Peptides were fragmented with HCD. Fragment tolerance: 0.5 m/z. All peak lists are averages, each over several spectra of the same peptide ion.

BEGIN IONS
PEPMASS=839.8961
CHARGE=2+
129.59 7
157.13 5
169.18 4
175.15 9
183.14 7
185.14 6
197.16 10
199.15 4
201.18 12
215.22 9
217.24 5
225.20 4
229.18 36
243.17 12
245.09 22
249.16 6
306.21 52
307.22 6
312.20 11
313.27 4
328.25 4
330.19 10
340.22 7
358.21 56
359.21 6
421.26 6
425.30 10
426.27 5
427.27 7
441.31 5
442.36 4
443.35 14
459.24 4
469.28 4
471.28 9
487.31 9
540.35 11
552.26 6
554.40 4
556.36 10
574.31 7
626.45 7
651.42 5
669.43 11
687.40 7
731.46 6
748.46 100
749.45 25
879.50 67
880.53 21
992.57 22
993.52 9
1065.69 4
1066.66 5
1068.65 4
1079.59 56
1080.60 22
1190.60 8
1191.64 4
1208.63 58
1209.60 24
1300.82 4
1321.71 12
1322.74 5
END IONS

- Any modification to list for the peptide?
  No reportable modification.

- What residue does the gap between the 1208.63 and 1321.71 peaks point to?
  The separation is 113.08, consistent with leucine or isoleucine (L/I) at residue mass 113.08.

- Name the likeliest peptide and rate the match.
  IDEIESLMPVMDMR
ID confidence: 0.99

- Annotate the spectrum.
  157.13 (y1-H2O+), 175.15 (y1+), 201.18 (a2+), 229.18 (b2+), 306.21 (y2+), 330.19 (a3+), 340.22 (b3-H2O+), 358.21 (b3+), 359.21 (b3+ isotope), 421.26 (y3+), 443.35 (a4+), 471.28 (b4+), 540.35 (y9++), 552.26 (y4+), 651.42 (y5+), 669.43 (b6-H2O+), 687.40 (b6+), 731.46 (y6-NH3+), 748.46 (y6+), 749.45 (y6+ isotope), 879.50 (y7+), 880.53 (y7+ isotope), 992.57 (y8+), 993.52 (y8+ isotope), 1079.59 (y9+), 1080.60 (y9+ isotope), 1190.60 (y10-H2O+), 1208.63 (y10+), 1209.60 (y10+ isotope), 1321.71 (y11+), 1322.74 (y11+ isotope)

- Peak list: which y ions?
  y1, y2, y3, y4, y5, y6, y7, y8, y9, y10 and y11.